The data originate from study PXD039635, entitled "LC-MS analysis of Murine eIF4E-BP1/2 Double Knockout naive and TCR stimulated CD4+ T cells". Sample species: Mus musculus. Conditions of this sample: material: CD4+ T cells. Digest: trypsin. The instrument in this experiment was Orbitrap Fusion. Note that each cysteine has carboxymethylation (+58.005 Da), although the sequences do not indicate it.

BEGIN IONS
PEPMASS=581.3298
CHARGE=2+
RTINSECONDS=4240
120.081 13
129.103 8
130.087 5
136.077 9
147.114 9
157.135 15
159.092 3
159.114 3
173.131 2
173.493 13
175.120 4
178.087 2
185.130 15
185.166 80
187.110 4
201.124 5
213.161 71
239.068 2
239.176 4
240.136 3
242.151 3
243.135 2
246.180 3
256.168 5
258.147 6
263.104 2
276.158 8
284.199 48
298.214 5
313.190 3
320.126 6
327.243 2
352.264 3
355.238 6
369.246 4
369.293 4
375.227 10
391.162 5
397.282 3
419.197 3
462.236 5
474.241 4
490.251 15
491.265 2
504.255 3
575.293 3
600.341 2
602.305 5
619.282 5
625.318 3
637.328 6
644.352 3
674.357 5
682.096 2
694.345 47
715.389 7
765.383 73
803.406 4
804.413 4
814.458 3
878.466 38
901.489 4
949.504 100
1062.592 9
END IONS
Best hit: VLALAGFDVEK
Estimated probability: 99%
Alternative assignments: none in contention
Calculated mass: 1160.6441 Da
Explained intensity: 81%
Bonds covered: 10 of 10
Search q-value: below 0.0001
Protein's organism: Mus musculus
Precursor neutral mass: 1160.645 Da
Order taken from the database: none
Interpreted peaks: 120.08 = F immonium, 129.10 = y1-H2O, 130.09 = y1-NH3, 147.11 = y1, 157.14 = int. LA-CO, 185.13 = int. LA, 185.17 = a2, 213.16 = b2, 242.15 = int. LAG, 256.17 = int. ALA, 258.15 = y2-H2O, 263.10 = int. FD, 276.16 = y2, 284.20 = b3, 298.21 = int. LAL, 313.19 = int. ALAG, 320.13 = int. GFD, 375.23 = y3, 391.16 = int. AGFD, 397.28 = b4, 419.20 = int. GFDV, 490.25 = y4, 637.33 = y5, 694.35 = y6, 765.38 = y7, 878.47 = y8, 949.50 = y9, 1062.59 = y10